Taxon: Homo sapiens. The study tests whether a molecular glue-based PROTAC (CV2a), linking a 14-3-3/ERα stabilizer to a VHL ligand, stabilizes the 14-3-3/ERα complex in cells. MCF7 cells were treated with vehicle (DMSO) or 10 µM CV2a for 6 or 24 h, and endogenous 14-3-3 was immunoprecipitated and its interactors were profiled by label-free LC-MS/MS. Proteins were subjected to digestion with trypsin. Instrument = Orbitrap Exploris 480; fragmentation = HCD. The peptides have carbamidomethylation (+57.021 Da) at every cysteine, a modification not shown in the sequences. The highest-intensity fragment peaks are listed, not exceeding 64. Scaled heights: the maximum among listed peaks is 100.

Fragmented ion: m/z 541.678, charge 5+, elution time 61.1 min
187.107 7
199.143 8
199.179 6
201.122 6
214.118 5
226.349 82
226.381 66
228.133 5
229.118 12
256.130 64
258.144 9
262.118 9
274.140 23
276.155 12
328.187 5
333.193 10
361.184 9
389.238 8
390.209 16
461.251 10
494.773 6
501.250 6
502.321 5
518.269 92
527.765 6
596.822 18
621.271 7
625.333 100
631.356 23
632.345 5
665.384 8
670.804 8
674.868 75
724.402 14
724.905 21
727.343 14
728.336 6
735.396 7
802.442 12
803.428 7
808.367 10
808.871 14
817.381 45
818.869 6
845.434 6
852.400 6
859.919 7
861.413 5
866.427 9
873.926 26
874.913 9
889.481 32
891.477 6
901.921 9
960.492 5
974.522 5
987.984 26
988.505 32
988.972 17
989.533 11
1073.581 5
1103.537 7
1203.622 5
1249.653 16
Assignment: ATVTQMEHHHLFSNILDVLGASQR
Match confidence: 85%
Molecular formula: C117H186N36O36S
Bonds covered: 8 of 23
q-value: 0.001
Source protein: Rho guanine nucleotide exchange factor 16 (ARHGEF16, Q5VV41)
Location: 318-341
Annotated peaks:
* 328.187 = int LDV
* 390.209 = y3
* 461.251 = y4
* 501.250 = y5-NH3
* 518.269 = y5
* 631.356 = y6
* 808.367 = b14-H2O++
* 808.871 = b14-NH3++
* 817.381 = b14++
* 845.434 = y8
* 873.926 = b15++
* 987.984 = b17++
Probable co-eluting peptide: SSVVGGFVSHYLLEK (3+), giving b3 274.140, y2 276.155, y3 389.238, y4 502.321, y5 665.384, y6 802.442, y7 889.481, y11 1249.653